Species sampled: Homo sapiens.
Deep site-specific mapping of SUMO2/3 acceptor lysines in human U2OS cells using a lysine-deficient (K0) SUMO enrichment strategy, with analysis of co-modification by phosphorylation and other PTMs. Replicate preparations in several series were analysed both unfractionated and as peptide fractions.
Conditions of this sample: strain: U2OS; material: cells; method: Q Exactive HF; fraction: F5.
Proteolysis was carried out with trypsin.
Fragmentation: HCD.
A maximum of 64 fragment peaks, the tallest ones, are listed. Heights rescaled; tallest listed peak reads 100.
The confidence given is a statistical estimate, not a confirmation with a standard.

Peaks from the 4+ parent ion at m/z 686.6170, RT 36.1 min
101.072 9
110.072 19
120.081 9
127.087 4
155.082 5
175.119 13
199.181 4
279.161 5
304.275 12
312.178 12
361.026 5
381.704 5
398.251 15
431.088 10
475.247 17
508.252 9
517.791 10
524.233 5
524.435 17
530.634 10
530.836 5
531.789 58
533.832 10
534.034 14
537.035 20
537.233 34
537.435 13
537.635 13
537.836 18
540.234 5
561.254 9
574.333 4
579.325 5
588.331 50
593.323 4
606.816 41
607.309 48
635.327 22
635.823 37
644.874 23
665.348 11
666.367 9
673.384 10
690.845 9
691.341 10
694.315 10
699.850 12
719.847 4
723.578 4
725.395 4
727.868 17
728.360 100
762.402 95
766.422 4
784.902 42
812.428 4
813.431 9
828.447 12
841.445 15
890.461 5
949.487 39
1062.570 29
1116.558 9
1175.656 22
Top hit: GALRPGNGPEILLGQGPPQ(+0.98)QPPQQHR
Posterior probability: 70%
Could also be: GALRPGNGPEILLGQ(+0.98)GPPQQPPQQHR (25%); GALRPGNGPEILLGQGPPQQ(+0.98)PPQQHR (5%)
Same sequence; the site is what is uncertain.
Taxon: Homo sapiens; Measured neutral mass: 2742.439 Da
Fragment ions (top candidate): 101.07 a(2)+, 110.07 immonium H, 127.09 internal PG-CO, 155.08 internal PG, 175.12 y(1)+, 312.18 y(2)+, 381.70 y(6)++, 398.25 b(4)+, 475.25 b(10)++, 531.79 b(11)++, 579.33 b(12)-H2O++, 588.33 b(12)++, 607.31 y(10)++, 635.82 y(11)++, 644.87 b(13)++, 665.35 y(5)+, 666.37 b(7)+, 673.38 b(14)++, 691.34 y(12)-NH3++, 699.85 y(12)++, 719.85 y(13)-NH3++, 728.36 y(13)++, 762.40 y(6)+, 784.90 y(14)++, 841.45 y(15)++, 890.46 y(7)+, 949.49 b(10)+, 1062.57 b(11)+, 1116.56 y(9)+, 1175.66 b(12)+